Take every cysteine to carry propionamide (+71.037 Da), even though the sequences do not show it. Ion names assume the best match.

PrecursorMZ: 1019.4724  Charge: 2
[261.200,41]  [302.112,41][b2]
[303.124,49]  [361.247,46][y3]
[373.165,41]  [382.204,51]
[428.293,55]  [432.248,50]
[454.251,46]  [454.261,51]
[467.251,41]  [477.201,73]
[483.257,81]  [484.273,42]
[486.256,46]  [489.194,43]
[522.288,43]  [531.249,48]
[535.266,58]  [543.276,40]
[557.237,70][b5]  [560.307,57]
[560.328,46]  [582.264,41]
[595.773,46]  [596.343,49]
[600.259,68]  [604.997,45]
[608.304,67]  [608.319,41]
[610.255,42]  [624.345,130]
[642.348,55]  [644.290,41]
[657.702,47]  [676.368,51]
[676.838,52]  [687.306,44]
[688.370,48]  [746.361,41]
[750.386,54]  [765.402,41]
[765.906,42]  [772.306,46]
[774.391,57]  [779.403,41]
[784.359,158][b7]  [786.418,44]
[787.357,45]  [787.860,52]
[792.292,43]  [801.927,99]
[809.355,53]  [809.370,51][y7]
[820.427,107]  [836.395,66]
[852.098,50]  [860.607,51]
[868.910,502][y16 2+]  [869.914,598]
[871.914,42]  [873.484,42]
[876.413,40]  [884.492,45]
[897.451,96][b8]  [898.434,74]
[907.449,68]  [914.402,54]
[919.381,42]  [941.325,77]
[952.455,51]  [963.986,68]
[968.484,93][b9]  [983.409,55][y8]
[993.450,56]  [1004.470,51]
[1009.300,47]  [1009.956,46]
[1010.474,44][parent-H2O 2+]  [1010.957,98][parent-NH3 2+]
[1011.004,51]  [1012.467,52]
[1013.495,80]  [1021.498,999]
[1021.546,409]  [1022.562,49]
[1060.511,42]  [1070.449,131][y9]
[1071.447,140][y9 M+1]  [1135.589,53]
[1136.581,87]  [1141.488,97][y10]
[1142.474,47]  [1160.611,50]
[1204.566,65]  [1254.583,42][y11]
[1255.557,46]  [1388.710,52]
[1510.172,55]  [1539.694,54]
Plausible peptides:
  WDPTGNLLASCSDDMTLK, probable, 90%
Modified residues: only the fixed ones; Molecular formula: C86H136N22O31S2; Matched intensity: 21%; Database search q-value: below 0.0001; Stretches of unproven order: W1-D2, P3-G5, N6-L7, S12-M15, T16-K18

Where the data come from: Biological source: Homo sapiens. Experimental condition: material: cerebral cortex; clinical group: Alzheimer disease; extract: sarkosyl-insoluble fraction. Digest: trypsin. Recorded on timsTOF Pro.